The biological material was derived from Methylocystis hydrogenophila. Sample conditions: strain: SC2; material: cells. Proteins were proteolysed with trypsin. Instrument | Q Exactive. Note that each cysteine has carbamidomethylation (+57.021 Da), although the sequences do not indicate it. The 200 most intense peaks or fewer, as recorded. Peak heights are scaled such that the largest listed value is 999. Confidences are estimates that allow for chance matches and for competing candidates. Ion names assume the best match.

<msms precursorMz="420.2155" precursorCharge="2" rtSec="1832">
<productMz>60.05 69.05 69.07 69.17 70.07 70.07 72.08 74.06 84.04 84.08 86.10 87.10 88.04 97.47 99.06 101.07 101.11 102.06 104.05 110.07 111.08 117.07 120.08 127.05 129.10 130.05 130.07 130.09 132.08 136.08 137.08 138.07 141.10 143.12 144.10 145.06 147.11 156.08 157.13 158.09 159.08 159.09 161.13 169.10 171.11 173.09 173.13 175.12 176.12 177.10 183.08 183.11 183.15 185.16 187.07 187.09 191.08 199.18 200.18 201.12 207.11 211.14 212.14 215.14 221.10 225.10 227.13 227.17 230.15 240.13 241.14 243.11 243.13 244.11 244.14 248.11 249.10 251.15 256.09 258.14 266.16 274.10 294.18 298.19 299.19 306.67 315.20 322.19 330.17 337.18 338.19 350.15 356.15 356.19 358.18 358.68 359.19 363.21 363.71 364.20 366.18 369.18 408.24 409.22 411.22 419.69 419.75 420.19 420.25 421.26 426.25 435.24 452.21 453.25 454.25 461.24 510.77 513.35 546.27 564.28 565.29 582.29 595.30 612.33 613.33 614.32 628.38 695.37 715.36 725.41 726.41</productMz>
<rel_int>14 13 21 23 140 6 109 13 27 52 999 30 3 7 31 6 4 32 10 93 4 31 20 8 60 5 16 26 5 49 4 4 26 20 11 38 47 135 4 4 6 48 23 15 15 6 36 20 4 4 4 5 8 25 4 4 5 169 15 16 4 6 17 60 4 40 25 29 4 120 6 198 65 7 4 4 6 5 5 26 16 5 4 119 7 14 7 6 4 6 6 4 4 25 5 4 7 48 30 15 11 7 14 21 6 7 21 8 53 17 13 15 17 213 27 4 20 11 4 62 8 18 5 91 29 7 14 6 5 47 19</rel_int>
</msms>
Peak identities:
- y1 +H, 156.08
- y2 +S, 243.11
- y3 +I, 356.19
- y4 +P, 453.25
- y4++, 227.13
- y5 +E, 582.29
- y6 +L, 695.37
- b2 +GS, 145.06
- b3 +L, 258.14
- y1-H2O, 138.07
- y2-H2O, 225.10
- y3-H2O, 338.19
- y4-H2O, 435.24
- y5-H2O, 564.28
- b2-H2O, 127.05
- b3-H2O, 240.13
- b4-H2O, 369.18
- a2, 117.07
- a3, 230.15
- precursor-H2O++, 411.22
- int(SL-CO), 173.13
- int(SL-H2O), 183.11
- int(PI-CO), 183.15
- int(SL), 201.12
- int(PI), 211.14
- int(LE-CO), 215.14
- int(LE), 243.13
- int(SLE), 330.17
- immonium S, 60.05
- immonium P, 70.07
- immonium E-H2O, 84.04
- immonium L/I, 86.10
- immonium E, 102.06
- immonium H, 110.07
- immonium L/I isotope, 87.10
- immonium H isotope, 111.08
- b3-H2O isotope, 241.14
- y2 isotope, 244.11
- int(LE) isotope, 244.14
- y4 isotope, 454.25
First choice: GSLEPISH - 99%
Molecular formula: C36H58N10O13
Share of listed intensity explained: 59%
Bonds covered: 6 of 7